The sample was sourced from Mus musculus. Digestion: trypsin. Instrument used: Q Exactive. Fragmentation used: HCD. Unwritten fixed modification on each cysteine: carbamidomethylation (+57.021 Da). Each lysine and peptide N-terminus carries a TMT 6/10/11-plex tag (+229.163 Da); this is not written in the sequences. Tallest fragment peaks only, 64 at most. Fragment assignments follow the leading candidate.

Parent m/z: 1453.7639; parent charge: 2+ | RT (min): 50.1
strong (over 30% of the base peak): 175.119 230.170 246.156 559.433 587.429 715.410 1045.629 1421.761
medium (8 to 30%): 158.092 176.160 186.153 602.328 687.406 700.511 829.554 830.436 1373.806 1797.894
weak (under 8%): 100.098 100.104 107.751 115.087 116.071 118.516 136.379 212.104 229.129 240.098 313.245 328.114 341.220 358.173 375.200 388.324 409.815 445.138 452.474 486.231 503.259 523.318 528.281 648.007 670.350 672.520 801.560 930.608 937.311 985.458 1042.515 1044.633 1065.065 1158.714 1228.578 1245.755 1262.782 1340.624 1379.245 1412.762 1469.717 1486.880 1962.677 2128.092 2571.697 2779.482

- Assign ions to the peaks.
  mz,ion
175.119,y1
246.156,y2
375.200,y3
503.259,y4
602.328,y5
715.410,y6
830.436,y7
587.429,b1
700.511,b2
829.554,b3
930.608,b4
1045.629,b5
1158.714,b6
1245.755,b7
1373.806,b8
1486.880,b9
158.092,y1-NH3
229.129,y2-NH3
358.173,y3-NH3
486.231,y4-NH3
1042.515,y9-CH4SO
1228.578,y11-CH4SO
1469.717,y13-CH4SO
1797.894,y16-CH4SO
559.433,a1
672.520,a2
801.560,a3
1421.761,precursor-CH4SO 2+
341.220,int(IVQ)
230.170,intact tag

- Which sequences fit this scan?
  1. KLETDISQIQGEM[Oxidation]EDIVQEAR (confident, 99%)